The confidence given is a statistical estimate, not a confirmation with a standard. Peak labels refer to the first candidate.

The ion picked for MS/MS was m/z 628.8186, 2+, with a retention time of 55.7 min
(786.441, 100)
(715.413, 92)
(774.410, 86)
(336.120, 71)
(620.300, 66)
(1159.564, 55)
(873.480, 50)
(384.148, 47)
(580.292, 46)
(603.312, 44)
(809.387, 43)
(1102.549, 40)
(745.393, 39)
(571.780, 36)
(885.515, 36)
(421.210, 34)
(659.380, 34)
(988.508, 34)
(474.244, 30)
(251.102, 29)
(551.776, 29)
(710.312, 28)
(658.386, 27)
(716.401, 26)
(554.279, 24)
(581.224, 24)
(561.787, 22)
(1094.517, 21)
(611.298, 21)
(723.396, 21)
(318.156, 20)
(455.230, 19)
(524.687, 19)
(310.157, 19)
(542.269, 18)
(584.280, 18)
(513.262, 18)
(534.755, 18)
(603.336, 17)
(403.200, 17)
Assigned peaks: 774.410 y6, 620.300 prec-NH3++, 1159.564 y10, 873.480 y7, 384.148 b4, 580.292 y10++, 1102.549 y9, 571.780 y10-NH3++, 659.380 y5, 988.508 y8, 551.776 y9++, 581.224 b6-NH3
Likeliest peptide: PGNDVDDQLKR
Reliability: 99%
Mods: none | Elemental formula: C51H85N17O20 | Calculated monoisotopic mass: 1255.6157 Da | Intensity explained: 38% | Protein match: Cyclin-dependent kinase 5 (CDK5, Q00535) | Position in protein: 204-214 | Taxon: Homo sapiens | Termini: one end was not made by the enzyme | Order not shown by the fragments: D7-R11

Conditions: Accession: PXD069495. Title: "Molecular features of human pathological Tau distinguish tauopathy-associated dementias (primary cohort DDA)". In terms of species, the sample is from Homo sapiens. Conditions of this sample: material: cerebral cortex; clinical group: chronic traumatic encephalopathy; extract: sarkosyl-insoluble fraction. The peptides result from digestion with trypsin. The instrument was timsTOF Pro.